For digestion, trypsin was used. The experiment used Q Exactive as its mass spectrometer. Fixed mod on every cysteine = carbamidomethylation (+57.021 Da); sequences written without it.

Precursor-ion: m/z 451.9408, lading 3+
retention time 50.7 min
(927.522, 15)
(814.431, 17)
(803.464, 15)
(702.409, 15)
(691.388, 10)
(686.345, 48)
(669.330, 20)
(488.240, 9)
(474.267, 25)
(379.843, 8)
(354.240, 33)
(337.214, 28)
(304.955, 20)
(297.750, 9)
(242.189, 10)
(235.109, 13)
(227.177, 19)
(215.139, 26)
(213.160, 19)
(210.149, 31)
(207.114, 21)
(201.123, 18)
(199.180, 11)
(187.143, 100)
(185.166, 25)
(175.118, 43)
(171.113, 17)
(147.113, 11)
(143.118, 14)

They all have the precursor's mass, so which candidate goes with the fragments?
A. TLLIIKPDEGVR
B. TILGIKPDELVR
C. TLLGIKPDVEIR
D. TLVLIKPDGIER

Which one? D, TLVLIKPDGIER. Matched b and y ions: 2 for A, 2 for B, 2 for C and 6 for D.

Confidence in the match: 0.99
Fragment matches: 187.143 a2; 686.345 y6; 175.118 y1; 215.139 b2; 474.267 y4; 185.166 int. LV-CO; 213.160 int. LV; 227.177 int. LI; 814.431 y7; 171.113 int. GI; 927.522 y8; 143.118 int. GI-CO; 199.180 int. LI-CO